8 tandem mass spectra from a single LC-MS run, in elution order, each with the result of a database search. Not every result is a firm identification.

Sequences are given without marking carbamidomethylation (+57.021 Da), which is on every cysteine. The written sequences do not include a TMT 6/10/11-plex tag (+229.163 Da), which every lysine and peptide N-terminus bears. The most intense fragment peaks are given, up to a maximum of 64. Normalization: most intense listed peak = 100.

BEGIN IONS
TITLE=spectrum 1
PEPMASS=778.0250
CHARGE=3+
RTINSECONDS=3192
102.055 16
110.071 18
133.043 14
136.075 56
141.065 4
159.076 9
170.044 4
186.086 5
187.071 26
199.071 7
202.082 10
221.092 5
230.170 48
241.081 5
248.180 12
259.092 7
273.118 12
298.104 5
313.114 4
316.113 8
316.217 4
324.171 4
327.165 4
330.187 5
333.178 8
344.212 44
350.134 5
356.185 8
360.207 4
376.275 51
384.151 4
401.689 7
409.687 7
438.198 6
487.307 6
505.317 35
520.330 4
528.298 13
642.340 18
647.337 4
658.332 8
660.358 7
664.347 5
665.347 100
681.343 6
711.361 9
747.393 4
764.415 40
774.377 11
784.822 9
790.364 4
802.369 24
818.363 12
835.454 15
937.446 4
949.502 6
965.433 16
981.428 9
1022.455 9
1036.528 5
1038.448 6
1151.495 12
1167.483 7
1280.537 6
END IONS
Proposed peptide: not identified
Neutral mass: 2331.053 Da

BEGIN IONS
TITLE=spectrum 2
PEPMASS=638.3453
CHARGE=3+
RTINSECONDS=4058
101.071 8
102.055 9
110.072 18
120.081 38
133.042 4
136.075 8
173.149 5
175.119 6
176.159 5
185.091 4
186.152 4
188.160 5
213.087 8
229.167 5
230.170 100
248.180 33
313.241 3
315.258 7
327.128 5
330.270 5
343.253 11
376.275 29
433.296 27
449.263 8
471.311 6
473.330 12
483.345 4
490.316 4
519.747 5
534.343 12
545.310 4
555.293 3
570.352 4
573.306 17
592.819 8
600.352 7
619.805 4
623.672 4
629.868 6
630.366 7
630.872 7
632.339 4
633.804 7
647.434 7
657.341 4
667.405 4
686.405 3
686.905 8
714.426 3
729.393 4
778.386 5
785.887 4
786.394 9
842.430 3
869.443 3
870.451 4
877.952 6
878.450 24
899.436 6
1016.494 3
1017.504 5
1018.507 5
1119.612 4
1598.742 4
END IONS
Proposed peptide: IQEEGTEVELTGK with a sodium ion in place of a proton (+21.982 Da) (unlocalised)
Assignment confidence: 0.90
Neutral mass: 1912.014 Da
Annotation: {"Q immonium": 101.07, "E immonium": 102.06, "intact tag": 230.17, "a1": 315.26, "b1": 343.25, "y1": 376.28, "y2": 433.30, "y6++": 449.26, "b2": 471.31, "y3": 534.34, "y9++": 592.82, "b3": 600.35, "parent-H2O+++": 632.34, "y4": 647.43, "y10++": 657.34, "b4": 729.39, "y12++": 785.89}

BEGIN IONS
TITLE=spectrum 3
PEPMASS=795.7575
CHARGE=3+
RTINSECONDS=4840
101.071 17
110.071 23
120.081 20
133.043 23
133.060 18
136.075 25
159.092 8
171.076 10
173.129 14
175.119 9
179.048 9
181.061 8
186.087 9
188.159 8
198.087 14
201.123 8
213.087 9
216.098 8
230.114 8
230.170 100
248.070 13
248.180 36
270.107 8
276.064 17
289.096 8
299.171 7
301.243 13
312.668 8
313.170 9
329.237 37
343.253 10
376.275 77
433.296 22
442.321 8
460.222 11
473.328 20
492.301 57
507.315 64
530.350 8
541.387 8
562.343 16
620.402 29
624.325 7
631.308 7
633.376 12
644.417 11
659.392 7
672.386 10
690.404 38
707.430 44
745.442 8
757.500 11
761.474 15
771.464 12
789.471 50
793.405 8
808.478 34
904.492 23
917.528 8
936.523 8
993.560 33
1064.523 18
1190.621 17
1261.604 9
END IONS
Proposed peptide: VYPTVN[+0.9840]CQSLGQTSLMK
Assignment confidence: 0.99
Error: +0.9 ppm
Neutral mass: 2384.251 Da
Annotation: {"Q immonium": 101.07, "C(cam) immonium": 133.04, "Y immonium": 136.08, "int TV-CO": 173.13, "int GQ": 186.09, "int QS-H2O": 198.09, "int TV": 201.12, "int QS": 216.10, "int QT": 230.11, "intact tag": 230.17, "int N[+0.9840]C-CO": 248.07, "int N[+0.9840]C": 276.06, "int CQ": 289.10, "int LGQ": 299.17, "a1": 301.24, "b1": 329.24, "y1": 376.28, "b2": 492.30, "y2": 507.32, "y3": 620.40, "b4-H2O": 672.39, "b4": 690.40, "y4": 707.43, "a5": 761.47, "b5-H2O": 771.46, "b5": 789.47, "y5": 808.48, "b6": 904.49, "y7": 993.56, "b7": 1064.52, "b9-H2O": 1261.60}

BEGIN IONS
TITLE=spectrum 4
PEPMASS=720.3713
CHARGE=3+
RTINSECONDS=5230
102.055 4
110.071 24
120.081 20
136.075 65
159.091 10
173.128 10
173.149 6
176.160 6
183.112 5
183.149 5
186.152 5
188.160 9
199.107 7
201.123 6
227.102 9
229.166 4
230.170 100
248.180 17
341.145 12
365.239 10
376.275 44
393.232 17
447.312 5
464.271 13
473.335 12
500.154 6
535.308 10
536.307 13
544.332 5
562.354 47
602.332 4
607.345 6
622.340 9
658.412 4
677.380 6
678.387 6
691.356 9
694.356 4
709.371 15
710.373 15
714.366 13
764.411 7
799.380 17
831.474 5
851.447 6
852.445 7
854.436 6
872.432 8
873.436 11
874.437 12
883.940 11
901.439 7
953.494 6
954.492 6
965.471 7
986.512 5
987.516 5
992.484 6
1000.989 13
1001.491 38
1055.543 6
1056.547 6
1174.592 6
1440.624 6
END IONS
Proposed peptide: no confident match
Neutral mass: 2158.092 Da

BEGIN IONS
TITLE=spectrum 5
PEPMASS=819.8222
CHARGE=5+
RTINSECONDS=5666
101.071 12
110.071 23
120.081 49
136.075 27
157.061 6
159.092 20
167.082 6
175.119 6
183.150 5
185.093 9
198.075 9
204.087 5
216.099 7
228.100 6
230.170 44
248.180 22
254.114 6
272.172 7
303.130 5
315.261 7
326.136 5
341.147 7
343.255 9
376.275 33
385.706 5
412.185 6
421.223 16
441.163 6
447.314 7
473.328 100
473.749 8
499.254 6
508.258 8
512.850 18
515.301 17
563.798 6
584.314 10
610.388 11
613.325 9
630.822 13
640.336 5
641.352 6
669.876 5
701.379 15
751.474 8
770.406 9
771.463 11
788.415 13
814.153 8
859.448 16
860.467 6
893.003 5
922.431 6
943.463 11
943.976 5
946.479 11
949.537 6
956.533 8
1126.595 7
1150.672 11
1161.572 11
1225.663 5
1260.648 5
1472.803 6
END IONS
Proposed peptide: DGLWSASSQVVLPSSSTFQGPDDYLVCEVQHPK via the M+3 peak
Assignment confidence: 0.90
Neutral mass: 4094.075 Da (M+3 peak)
Annotation: {"Q immonium": 101.07, "H immonium": 110.07, "F immonium": 120.08, "Y immonium": 136.08, "W immonium": 159.09, "int PS-H2O": 167.08, "int PS": 185.09, "int SQ": 216.10, "intact tag": 230.17, "int SSQ": 303.13, "y1": 376.28, "y2": 473.33, "b3": 515.30, "y7++": 563.80, "y3": 610.39, "y8++": 613.33, "y9++": 669.88, "b4": 701.38, "b5-H2O": 770.41, "b5": 788.42, "b6": 859.45, "y14++": 943.46, "b7": 946.48, "y6-NH3": 949.54, "y7": 1126.60, "b9": 1161.57, "y8": 1225.66, "b10": 1260.65, "b12": 1472.80}

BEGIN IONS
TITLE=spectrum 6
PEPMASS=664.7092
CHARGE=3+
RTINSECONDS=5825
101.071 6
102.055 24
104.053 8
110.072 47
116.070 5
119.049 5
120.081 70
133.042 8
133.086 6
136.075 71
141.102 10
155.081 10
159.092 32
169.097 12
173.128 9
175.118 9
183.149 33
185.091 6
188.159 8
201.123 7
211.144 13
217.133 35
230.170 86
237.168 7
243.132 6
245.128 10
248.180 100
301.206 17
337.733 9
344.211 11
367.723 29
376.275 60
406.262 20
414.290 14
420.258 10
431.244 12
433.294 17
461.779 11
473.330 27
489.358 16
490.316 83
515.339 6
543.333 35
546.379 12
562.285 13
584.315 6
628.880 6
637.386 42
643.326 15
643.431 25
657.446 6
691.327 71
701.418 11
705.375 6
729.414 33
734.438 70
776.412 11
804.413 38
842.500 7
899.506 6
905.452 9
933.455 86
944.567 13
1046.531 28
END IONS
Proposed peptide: NSMEIEIPLPFGGK via the M+2 peak
Assignment confidence: 0.99
Neutral mass: 1991.106 Da (M+2 peak)
Annotation: {"E immonium": 102.06, "M immonium": 104.05, "F immonium": 120.08, "int IP-CO": 183.15, "int IP": 211.14, "int PF-CO": 217.13, "intact tag": 230.17, "int EI": 243.13, "int PF": 245.13, "b1": 344.21, "y5++": 367.72, "y1": 376.28, "b2": 431.24, "y2": 433.29, "y3": 490.32, "b3": 562.29, "y4": 637.39, "b4": 691.33, "y5": 734.44, "a5": 776.41, "b5": 804.41, "a6": 905.45, "b6": 933.46, "y7": 944.57, "b7": 1046.53}

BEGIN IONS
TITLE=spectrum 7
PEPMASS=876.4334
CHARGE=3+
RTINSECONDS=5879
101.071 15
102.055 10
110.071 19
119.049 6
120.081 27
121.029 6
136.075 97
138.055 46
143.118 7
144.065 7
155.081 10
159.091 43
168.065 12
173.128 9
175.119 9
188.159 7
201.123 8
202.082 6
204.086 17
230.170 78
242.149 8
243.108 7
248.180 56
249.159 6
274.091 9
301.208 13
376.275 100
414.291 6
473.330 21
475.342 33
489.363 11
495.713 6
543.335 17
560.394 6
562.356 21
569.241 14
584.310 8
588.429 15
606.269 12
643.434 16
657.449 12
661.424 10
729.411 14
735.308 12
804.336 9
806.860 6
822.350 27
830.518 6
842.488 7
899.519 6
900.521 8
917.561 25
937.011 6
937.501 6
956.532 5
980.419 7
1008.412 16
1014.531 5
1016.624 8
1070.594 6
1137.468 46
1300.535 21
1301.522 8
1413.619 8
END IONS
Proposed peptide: ALEWLGSVDTSGSTGYN[+0.9840]PGLESR via the M+1 peak
Assignment confidence: 0.55
Neutral mass: 2626.278 Da (M+1 peak)
Annotation: {"E immonium": 102.06, "Y immonium": 136.08, "W immonium": 159.09, "y1": 175.12, "intact tag": 230.17, "b1": 301.21, "b2": 414.29, "b3": 543.34, "b4": 729.41, "b6": 899.52, "b6 iso1": 900.52}

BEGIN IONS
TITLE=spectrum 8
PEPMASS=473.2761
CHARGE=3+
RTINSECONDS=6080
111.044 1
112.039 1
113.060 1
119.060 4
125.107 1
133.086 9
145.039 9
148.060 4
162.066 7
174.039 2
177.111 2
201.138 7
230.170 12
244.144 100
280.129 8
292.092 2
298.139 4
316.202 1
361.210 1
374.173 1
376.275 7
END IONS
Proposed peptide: EQEVSAAPK via the M+1 peak
Assignment confidence: 0.40
Neutral mass: 1416.806 Da (M+1 peak)
Annotation: {"intact tag": 230.17, "y1": 376.28}

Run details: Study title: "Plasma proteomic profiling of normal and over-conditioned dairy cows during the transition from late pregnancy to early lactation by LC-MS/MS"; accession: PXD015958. The biological material was derived from Bos taurus. The sample: strain: Holstein; material: blood plasma. Protease used: trypsin. Acquisition instrument: Q Exactive Plus.